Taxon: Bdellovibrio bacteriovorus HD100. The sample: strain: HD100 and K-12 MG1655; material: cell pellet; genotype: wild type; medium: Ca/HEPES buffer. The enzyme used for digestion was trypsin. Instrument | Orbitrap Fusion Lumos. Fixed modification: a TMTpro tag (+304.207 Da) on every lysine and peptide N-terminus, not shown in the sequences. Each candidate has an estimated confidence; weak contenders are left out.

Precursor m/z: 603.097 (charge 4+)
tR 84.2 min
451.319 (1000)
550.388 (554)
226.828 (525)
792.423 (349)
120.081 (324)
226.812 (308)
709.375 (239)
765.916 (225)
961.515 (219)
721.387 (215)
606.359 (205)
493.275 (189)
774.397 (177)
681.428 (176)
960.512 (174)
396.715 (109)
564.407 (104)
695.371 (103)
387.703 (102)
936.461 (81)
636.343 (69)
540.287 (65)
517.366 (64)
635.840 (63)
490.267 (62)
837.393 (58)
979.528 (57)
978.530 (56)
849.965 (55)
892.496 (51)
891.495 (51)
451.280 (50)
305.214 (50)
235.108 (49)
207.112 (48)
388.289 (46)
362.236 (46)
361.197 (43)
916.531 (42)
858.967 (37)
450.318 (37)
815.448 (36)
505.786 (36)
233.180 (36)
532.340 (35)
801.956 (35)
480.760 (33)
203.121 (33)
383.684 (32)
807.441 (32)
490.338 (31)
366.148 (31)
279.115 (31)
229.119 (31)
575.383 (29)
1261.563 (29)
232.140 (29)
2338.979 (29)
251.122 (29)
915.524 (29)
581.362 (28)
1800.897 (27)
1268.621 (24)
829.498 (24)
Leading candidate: FVSDTRPYFLVSEIK, probability 99%
Modifications: only the fixed ones | Chemical formula: C101[13C]14H179N21[15N]4O30 | Matched intensity: 31% | Organism: Bdellovibrio bacteriovorus | Precursor neutral mass: 2408.359 Da | Residues whose order the peaks leave open: F1-R6, P7-Y8
Peak labels:
451.319 y1
564.407 y2
505.786 b6++
635.840 b8++
709.375 b9++
765.916 b10++
815.448 b11++
858.967 b12++
849.965 b12-H2O++
120.081 F immonium
305.214 whole tag
636.343 b8++ 13C